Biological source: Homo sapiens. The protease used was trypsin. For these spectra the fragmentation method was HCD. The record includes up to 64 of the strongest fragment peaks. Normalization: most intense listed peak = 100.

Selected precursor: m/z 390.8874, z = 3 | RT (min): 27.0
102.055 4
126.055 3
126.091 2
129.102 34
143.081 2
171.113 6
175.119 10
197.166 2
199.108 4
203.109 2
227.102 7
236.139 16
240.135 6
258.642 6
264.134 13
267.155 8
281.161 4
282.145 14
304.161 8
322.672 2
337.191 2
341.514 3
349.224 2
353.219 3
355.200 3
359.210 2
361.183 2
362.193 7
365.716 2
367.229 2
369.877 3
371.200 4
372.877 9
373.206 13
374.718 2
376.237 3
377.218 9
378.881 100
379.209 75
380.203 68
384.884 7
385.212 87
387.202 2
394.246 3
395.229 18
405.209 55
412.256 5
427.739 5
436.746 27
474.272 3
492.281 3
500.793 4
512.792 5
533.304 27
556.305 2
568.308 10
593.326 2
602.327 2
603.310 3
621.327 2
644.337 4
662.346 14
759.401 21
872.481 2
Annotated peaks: 175.119 -> y1, 304.161 -> y2, 405.209 -> y3, 203.109 -> y3²⁺, 533.304 -> y4, 267.155 -> y4²⁺, 662.346 -> y5, 759.401 -> y6, 380.203 -> y6²⁺, 872.481 -> y7, 436.746 -> y7²⁺, 500.793 -> y8²⁺, 412.256 -> b3, 387.202 -> y3-H2O, 258.642 -> y4-NH3²⁺, 644.337 -> y5-H2O, 322.672 -> y5-H2O²⁺, 371.200 -> y6-H2O²⁺, 427.739 -> y7-H2O²⁺, 281.161 -> b2-H2O, 282.145 -> b2-NH3, 394.246 -> b3-H2O, 395.229 -> b3-NH3, 492.281 -> b4-NH3, 621.327 -> b5-NH3, 374.718 -> b6-H2O²⁺, 143.081 -> a1, 384.884 -> precursor-H2O³⁺, 385.212 -> precursor-NH3³⁺, 199.108 -> internal PE-CO, 227.102 -> internal PE, 355.200 -> internal PEK, 102.055 -> Imm-E
Top candidate: [+42.0106]-QKLPEKTER
Estimated probability: 99%
Elemental formula: C50H87N15O17
Calculated mass: 1169.6404 Da
Error: -0.1 ppm
Matched intensity: 56%
Precursor neutral mass: 1169.640 Da
Order not fixed by the main ion series: none